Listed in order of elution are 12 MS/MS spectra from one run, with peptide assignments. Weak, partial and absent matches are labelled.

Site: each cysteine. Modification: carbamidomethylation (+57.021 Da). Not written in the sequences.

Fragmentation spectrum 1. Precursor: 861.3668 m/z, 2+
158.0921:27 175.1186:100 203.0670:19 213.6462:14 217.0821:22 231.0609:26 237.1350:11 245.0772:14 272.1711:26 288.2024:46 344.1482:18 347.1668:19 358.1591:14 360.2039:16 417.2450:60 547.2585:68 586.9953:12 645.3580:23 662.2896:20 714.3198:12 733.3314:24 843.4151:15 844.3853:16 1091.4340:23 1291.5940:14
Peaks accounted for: 175.1186: y1, 547.2585: y7, 158.0921: y1-NH3, 231.0609: b2, 733.3314: y9, 1091.4340: y12, 217.0821: int DE-CO, 662.2896: y8, 203.0670: a2, 344.1482: b3, 245.0772: int DE, 358.1591: y9-H2O²⁺
Best candidate: DDLSSLNDEADGGGGGSR (prob. 0.90)
Precursor error: +3.2 ppm | Measured neutral mass: 1720.719 Da

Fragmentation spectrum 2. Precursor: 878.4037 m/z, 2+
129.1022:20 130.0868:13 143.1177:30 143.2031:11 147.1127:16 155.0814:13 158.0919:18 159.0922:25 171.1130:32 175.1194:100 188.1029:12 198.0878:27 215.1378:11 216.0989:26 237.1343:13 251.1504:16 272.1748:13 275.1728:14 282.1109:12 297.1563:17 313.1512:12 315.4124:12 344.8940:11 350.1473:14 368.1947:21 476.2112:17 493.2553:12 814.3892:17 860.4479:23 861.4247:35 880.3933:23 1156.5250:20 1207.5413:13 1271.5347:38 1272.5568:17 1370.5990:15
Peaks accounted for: 175.1194: y1, 1271.5347: y11, 171.1130: b2, 143.1177: a2, 198.0878: int NT-H2O, 216.0989: int NT, 880.3933: y8, 368.1947: b4-H2O, 1156.5250: y10, 158.0919: y1-NH3, 1370.5990: y12, 188.1029: int NT-CO
Best candidate: AVNTVDFEATESTSER (prob. 0.90)
Precursor error: -1.7 ppm | Measured neutral mass: 1754.793 Da

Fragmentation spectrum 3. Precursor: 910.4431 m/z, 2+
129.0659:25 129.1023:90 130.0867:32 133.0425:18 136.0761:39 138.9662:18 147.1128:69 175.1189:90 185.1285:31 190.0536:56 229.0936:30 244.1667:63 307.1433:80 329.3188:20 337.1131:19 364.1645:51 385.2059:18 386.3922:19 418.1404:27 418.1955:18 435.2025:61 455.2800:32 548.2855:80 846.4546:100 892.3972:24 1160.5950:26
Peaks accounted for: 129.1023: y1-H2O, 548.2855: y5, 307.1433: y2, 147.1128: y1, 435.2025: y4, 190.0536: b1, 364.1645: y3, 130.0867: y1-NH3, 185.1285: int AI, 229.0936: int NN, 418.1404: b3, 1160.5950: y11, 129.0659: int AG, 385.2059: int EAAI, 133.0425: Imm-C(cam)
Best candidate: (ac)-M(ox)NNNKLDEAAILAGCK (prob. 0.99)
Precursor error: +6.2 ppm | Measured neutral mass: 1818.872 Da

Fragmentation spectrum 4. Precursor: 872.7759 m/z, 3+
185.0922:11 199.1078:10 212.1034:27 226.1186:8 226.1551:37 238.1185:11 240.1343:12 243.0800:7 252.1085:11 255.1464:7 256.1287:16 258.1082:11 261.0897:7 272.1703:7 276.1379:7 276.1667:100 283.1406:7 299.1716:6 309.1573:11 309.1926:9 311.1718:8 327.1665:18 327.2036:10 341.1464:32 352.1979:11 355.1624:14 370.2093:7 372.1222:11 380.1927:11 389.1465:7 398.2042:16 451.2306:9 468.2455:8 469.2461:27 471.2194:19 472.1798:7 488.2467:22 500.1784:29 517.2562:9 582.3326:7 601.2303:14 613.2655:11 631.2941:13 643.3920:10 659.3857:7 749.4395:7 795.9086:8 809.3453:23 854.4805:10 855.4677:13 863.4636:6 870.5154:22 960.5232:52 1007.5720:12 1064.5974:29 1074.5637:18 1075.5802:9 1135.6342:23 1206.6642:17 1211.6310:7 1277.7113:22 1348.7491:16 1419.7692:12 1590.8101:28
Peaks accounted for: 960.5232: y9, 1590.8101: y16, 1074.5637: y10, 199.1078: b2, 327.2036: b3, 309.1926: b3-H2O, 795.9086: y16²⁺, 1211.6310: y11, 749.4395: y7, 863.4636: y8
Best candidate: TPKPNEMEVPGPGAHNPNFGALSVR (prob. 0.90)
Precursor error: +5.5 ppm | Measured neutral mass: 2615.306 Da

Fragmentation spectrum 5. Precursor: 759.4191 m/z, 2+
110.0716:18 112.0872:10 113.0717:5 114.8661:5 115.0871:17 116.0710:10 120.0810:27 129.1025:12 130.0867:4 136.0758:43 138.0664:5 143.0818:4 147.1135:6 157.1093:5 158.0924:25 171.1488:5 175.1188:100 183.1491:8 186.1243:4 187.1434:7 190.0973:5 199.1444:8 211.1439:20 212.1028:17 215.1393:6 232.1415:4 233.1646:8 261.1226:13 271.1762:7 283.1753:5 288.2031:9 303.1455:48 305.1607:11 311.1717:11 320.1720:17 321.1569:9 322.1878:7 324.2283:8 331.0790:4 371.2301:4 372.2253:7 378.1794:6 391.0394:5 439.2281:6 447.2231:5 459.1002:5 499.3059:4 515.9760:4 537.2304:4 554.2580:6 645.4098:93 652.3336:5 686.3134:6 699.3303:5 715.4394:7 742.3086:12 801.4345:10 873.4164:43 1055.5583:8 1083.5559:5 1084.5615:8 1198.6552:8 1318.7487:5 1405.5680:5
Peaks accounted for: 175.1188: y1, 645.4098: y5, 303.1455: b2-NH3, 136.0758: Imm-Y, 873.4164: b7, 120.0810: Imm-F, 158.0924: y1-NH3, 211.1439: int PL, 320.1720: b2, 212.1028: int PN, 305.1607: y2-NH3, 311.1717: int PNV, 112.0872: Imm-R-NH3, 183.1491: int PL-CO, 1055.5583: a9, 1198.6552: y10, 324.2283: int PLL, 322.1878: y2, 554.2580: int PNVQD, 439.2281: int PNVQ, 1083.5559: b9, 157.1093: y1-H2O
Best candidate: YRPNVQDPLLFR (prob. 0.90)
Precursor error: +5.7 ppm | Measured neutral mass: 1516.824 Da

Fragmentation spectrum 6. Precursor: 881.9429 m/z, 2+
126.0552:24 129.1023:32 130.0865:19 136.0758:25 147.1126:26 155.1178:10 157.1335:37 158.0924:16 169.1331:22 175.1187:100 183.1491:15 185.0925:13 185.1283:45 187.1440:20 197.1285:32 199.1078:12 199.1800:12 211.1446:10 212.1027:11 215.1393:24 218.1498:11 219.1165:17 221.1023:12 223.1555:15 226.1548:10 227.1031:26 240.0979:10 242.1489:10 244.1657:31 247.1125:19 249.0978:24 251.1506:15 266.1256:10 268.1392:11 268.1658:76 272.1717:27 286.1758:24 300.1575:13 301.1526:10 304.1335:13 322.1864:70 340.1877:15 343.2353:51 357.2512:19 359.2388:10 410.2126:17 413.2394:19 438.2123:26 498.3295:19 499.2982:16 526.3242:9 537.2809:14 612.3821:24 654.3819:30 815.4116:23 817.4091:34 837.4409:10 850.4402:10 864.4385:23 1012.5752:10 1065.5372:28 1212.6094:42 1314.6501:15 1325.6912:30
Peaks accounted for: 175.1187: y1, 1212.6094: y10, 1325.6912: y11, 1065.5372: y9, 438.2123: b4, 136.0758: Imm-Y, 158.0924: y1-NH3, 537.2809: y4, 301.1526: b3, 850.4402: y7
Best candidate: TAQHLFSQALEAYQR (prob. 0.90)
Precursor error: -4.9 ppm | Measured neutral mass: 1761.871 Da

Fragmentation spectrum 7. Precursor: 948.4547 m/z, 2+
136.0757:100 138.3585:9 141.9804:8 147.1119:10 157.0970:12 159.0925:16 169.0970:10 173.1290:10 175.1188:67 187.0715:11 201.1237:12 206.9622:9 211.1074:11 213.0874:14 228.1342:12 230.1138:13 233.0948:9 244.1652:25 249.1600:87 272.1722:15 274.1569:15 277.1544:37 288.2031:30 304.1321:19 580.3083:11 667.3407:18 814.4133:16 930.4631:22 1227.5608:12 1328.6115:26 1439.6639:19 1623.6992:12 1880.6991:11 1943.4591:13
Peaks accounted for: 136.0757: Imm-Y, 249.1600: a2, 175.1188: y1, 277.1544: b2, 288.2031: y2, 1328.6115: y11-CH4SO, 667.3407: y5, 814.4133: y6, 230.1138: int QT, 1227.5608: y10-CH4SO, 228.1342: int VQ, 580.3083: y4
Best candidate: LYVQTSDM(ox)QFSYELR (prob. 0.90)
Precursor error: +9.3 ppm | Measured neutral mass: 1894.895 Da

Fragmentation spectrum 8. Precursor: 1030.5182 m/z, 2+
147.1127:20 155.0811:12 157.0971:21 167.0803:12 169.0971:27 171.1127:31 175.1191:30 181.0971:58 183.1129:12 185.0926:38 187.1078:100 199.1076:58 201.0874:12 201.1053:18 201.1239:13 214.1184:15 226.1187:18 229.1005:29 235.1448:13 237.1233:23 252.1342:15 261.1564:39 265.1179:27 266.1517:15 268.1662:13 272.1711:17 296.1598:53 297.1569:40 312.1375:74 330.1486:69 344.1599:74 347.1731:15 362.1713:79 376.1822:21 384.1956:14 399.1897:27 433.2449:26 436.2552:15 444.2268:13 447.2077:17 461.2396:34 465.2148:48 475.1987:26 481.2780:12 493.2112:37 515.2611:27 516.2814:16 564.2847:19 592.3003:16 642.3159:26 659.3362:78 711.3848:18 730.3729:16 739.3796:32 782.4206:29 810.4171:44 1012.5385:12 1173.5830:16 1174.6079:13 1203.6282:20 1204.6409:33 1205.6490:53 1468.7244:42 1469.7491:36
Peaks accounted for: 362.1713: int PTY, 659.3362: y6, 344.1599: int PTY-H2O, 312.1375: b3-H2O, 330.1486: b3, 296.1598: int PPT, 465.2148: a4, 297.1569: int PAQ, 261.1564: y2, 493.2112: b4, 461.2396: int PTYV, 229.1005: b2, 515.2611: int PAQFA, 399.1897: int PSVD, 475.1987: b4-H2O, 376.1822: y3, 147.1127: y1, 201.1053: a2, 1173.5830: y11, 730.3729: y7, 347.1731: int AQF, 444.2268: int PAQF
Best candidate: MPTYVPPTPAQFAPSVDNK (prob. 0.99)
Precursor error: +6.5 ppm | Measured neutral mass: 2059.022 Da

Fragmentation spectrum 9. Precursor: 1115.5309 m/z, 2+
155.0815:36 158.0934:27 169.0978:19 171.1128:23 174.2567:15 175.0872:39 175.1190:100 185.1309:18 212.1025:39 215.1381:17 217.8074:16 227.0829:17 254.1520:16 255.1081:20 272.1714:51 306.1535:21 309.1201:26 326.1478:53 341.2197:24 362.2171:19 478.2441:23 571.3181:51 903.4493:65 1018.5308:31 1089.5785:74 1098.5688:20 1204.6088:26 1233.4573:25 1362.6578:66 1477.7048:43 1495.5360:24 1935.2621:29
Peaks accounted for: 175.1190: y1, 1089.5785: y10, 1362.6578: y13, 326.1478: int PGGN, 1477.7048: y14, 212.1025: int PGG, 1018.5308: y9, 158.0934: y1-NH3, 1204.6088: y11, 478.2441: y4, 306.1535: y2
Best candidate: WGLPGGNADSADAGLLQETAMR (prob. 0.90)
Precursor error: -0.5 ppm | Measured neutral mass: 2229.047 Da

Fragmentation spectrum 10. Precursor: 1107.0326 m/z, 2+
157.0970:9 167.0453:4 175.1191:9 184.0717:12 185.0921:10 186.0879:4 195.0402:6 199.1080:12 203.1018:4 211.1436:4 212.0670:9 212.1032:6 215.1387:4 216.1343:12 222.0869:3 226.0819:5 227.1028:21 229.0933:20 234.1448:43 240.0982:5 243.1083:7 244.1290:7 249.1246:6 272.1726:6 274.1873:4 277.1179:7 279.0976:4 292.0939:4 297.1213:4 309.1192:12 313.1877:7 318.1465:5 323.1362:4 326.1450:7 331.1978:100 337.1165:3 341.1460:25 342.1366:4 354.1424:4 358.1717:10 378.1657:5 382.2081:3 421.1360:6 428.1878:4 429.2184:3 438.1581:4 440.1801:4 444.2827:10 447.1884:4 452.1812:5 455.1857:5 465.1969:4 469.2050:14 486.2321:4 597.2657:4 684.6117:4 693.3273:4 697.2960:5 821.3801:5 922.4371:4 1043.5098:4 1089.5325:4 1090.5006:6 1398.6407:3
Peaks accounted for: 331.1978: y3, 234.1448: y2, 341.1460: int NPE, 227.1028: int PE, 229.0933: b2, 469.2050: int PENQ, 309.1192: b3-NH3, 199.1080: int PE-CO, 216.1343: y2-H2O, 185.0921: int PS, 444.2827: y4, 157.0970: int PS-CO, 212.0670: b2-NH3, 243.1083: int NQ, 313.1877: y3-H2O, 277.1179: int FE, 326.1450: b3, 249.1246: int TF, 212.1032: int NP, 378.1657: int TFE, 455.1857: b4, 697.2960: b6, 186.0879: int QG, 438.1581: b4-NH3, 440.1801: int FEY, 597.2657: int PENQQ, 428.1878: int NQQG, 465.1969: int STFE, 211.1436: int IP, 323.1362: int NPE-H2O
Best candidate: NNPENQQGLFSTFEYIPSK (prob. 0.90)
Precursor error: +3.2 ppm | Measured neutral mass: 2212.051 Da

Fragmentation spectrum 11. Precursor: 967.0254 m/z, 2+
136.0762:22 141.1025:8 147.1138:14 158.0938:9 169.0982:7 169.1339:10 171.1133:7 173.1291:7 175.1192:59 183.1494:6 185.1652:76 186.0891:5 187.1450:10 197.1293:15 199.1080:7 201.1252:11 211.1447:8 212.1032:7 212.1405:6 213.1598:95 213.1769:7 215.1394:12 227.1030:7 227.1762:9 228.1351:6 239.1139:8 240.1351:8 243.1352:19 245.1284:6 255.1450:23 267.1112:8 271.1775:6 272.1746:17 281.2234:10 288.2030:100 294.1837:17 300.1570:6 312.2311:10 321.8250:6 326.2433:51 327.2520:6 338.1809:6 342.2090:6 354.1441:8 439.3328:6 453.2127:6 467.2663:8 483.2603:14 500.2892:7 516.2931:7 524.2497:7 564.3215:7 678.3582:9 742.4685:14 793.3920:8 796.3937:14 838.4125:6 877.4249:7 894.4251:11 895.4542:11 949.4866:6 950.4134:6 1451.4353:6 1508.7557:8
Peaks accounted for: 213.1598: b2, 185.1652: a2, 326.2433: b3, 294.1837: y2, 147.1138: y1, 894.4251: y8, 312.2311: int VLV, 678.3582: y6, 793.3920: y7, 564.3215: y5, 300.1570: int LEG
Best candidate: LVLVLEGDSITDNGNVFK (prob. 0.90)
Precursor error: +8.2 ppm | Measured neutral mass: 1932.036 Da

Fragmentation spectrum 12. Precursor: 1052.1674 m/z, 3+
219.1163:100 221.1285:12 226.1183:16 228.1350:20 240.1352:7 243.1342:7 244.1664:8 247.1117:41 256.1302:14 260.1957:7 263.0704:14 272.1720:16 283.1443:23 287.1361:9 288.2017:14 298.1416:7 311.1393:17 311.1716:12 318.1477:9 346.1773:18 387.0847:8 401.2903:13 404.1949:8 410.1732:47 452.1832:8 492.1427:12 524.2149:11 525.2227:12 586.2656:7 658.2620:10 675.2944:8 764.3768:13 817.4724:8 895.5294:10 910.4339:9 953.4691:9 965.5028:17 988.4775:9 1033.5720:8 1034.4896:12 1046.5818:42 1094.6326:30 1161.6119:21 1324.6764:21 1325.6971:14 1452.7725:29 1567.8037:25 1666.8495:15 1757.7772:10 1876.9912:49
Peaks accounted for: 219.1163: a2, 1876.9912: y16, 410.1732: b3, 1046.5818: y9, 247.1117: b2, 1452.7725: y12, 1567.8037: y13, 283.1443: int YF-CO, 1161.6119: y10, 1324.6764: y11, 346.1773: b3-CH4SO, 311.1393: int YF, 1666.8495: y14, 288.2017: y2, 263.0704: int DM(ox), 401.2903: y3, 492.1427: int DDM(ox)N, 817.4724: y7, 243.1342: int IE
Best candidate: M(ox)VYFVDDM(ox)NMPLVDKYDTQSSIELLR (prob. 0.50); else M(ox)VYFVDDMNM(ox)PLVDKYDTQSSIELLR (prob. 0.40)
The peaks do not settle the modification site.
Measured neutral mass: 3153.480 Da

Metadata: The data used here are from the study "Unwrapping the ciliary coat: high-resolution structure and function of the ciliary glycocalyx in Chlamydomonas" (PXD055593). The biological source of the sample is Chlamydomonas reinhardtii. The study characterises the ciliary glycocalyx of Chlamydomonas reinhardtii, whose main component is the mucin-like glycoprotein FMG1B, using cryo-EM, cryo-ET and proteomics, and compares wild type with fmg1b and fmg1a-fmg1b mutants. The runs deposited here are in-source CID LC-MS/MS analyses of isolated cilia from the wild-type strain, used to identify N-glycosites of FMG1B. Conditions of this sample: strain: M32; genotype: wild type; material: isolated cilia. Digested with trypsin. Spectra were acquired by HCD fragmentation; the instrument was Q Exactive HF.